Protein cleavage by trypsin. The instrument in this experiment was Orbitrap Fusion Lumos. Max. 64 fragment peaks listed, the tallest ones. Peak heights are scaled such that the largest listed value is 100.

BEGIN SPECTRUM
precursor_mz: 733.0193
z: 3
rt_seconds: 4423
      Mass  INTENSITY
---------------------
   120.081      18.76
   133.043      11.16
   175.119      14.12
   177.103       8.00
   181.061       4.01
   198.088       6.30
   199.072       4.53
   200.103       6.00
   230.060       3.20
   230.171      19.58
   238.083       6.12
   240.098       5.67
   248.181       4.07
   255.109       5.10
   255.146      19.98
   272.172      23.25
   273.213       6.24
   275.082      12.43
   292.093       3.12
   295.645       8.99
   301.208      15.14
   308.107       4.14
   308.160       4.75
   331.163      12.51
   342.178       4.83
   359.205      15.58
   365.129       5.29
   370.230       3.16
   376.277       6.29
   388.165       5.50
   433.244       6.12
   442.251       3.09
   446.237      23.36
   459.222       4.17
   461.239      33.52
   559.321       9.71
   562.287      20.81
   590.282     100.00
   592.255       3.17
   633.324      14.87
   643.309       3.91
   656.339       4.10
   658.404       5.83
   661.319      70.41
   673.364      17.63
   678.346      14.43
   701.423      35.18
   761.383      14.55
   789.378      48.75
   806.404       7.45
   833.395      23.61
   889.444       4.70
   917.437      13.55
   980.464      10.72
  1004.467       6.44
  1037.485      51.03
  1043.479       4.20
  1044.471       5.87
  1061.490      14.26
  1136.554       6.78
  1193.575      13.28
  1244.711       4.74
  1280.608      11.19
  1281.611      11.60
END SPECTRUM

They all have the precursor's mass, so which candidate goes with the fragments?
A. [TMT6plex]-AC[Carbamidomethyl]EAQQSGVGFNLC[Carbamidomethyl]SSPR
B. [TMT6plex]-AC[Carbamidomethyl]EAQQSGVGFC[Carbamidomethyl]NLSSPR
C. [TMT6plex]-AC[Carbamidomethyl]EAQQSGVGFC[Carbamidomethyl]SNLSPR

Select B ([TMT6plex]-AC[Carbamidomethyl]EAQQSGVGFC[Carbamidomethyl]NLSSPR).

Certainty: 99%
Fragment ions: 590.282 b3, 661.319 b4, 1037.485 y9, 789.378 b5, 461.239 b2, 833.395 y7, 446.237 y4, 272.172 y2, 562.287 a3, 255.146 y2-NH3, 230.171 cleaved tag, 120.081 immonium F, 673.364 y6, 359.205 y3, 301.208 b1, 633.324 a4, 761.383 a5, 1061.490 b8, 175.119 y1, 917.437 b6, 1193.575 y11, 275.082 internal-C[Carbamidomethyl]N, 1281.611 y12 iso1, 1280.608 y12, 133.043 immonium C(cam), 980.464 y8, 559.321 y5, 1136.554 y10, 1004.467 b7, 273.213 a1, 433.244 a2, 200.103 internal-AQ, 1044.471 b8-NH3, 388.165 internal-C[Carbamidomethyl]NL, 365.129 internal-GFC[Carbamidomethyl], 342.178 y3-NH3, 889.444 a6, 1043.479 b8-H2O, 308.107 internal-FC[Carbamidomethyl], 656.339 y6-NH3, 643.309 b4-H2O